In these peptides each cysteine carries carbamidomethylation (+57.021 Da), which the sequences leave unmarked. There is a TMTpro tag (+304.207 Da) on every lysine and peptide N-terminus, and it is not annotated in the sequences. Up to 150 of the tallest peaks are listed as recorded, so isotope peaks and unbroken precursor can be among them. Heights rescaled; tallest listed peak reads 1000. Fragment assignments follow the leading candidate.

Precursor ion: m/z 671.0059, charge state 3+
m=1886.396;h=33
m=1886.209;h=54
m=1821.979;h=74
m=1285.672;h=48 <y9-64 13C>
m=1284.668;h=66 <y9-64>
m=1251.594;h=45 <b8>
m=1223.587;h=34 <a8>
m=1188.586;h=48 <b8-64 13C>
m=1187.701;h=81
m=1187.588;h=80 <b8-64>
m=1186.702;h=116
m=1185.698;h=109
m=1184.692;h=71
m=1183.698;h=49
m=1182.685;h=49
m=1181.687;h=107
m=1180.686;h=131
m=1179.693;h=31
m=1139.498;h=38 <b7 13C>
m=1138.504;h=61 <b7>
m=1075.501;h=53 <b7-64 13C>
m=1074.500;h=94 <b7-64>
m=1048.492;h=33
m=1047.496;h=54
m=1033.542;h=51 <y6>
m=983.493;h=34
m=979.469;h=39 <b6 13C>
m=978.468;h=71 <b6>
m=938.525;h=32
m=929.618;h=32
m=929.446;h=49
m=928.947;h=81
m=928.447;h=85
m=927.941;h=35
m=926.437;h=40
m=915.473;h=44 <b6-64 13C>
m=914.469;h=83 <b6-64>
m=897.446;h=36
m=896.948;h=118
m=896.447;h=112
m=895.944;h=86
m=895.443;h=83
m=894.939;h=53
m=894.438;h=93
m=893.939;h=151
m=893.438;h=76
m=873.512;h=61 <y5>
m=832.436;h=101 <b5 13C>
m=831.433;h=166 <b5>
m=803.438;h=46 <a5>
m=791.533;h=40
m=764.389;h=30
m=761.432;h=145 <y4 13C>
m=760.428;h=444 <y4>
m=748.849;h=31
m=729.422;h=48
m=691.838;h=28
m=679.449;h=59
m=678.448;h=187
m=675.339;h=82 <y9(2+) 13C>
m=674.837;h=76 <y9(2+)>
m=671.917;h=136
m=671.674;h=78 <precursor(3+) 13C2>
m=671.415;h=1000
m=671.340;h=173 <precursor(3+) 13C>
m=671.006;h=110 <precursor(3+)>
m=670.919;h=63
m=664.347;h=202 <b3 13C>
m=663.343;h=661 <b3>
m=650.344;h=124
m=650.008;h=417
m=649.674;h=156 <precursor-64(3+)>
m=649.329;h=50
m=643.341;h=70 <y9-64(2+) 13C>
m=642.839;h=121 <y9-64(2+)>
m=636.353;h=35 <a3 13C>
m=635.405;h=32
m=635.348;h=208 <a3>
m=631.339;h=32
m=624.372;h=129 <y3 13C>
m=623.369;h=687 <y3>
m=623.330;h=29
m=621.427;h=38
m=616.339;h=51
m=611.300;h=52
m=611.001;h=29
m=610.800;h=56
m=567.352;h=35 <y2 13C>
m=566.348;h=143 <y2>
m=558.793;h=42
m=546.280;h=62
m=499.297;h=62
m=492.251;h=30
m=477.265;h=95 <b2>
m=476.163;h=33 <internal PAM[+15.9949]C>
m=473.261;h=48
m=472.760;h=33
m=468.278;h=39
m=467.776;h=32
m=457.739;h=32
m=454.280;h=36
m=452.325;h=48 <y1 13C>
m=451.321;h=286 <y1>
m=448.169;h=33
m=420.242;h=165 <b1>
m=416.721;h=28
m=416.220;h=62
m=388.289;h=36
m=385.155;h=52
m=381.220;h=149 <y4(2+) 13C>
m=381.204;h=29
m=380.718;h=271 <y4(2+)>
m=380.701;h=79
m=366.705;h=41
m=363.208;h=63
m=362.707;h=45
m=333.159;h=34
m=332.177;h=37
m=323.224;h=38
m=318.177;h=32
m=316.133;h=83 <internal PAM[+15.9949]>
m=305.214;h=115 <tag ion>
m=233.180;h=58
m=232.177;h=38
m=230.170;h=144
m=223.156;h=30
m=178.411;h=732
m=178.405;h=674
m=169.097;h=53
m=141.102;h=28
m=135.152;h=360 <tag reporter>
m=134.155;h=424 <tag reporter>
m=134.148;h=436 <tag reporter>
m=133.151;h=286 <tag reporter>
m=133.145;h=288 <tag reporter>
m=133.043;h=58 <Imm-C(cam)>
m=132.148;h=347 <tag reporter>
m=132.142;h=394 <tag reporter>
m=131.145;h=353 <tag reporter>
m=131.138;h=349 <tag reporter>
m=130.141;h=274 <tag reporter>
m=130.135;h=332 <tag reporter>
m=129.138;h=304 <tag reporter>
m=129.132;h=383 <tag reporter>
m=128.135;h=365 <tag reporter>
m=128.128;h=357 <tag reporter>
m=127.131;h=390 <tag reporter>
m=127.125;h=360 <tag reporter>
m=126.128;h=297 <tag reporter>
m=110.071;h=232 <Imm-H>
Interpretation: DGWPAM[+15.9949]CIHGDK (prob. 99%)
Mods: oxidation on M6
Calculated monoisotopic mass: 2009.9948 Da
Cleavages seen: 10 of 11
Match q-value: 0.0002
Protein match: Probable ATP-dependent RNA helicase DDX17 (DDX17, Q92841)
Organism: Homo sapiens
Measured neutral mass: 2009.996 Da
Residues the ladder does not order: P4-A5

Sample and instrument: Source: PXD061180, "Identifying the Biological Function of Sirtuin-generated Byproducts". The sample material stems from Homo sapiens. Sample details: strain: HCT116; material: cell lysate; extract: soluble fraction after 48-58 °C heat gradient; multiplexed treatments: water control, O-acetyl-ADP-ribose, ADP-ribose, nicotinamide, NAD, AMP (1 mM each). Protease for the digest: trypsin. The instrument in this experiment was Orbitrap Fusion Lumos; ions were fragmented by HCD.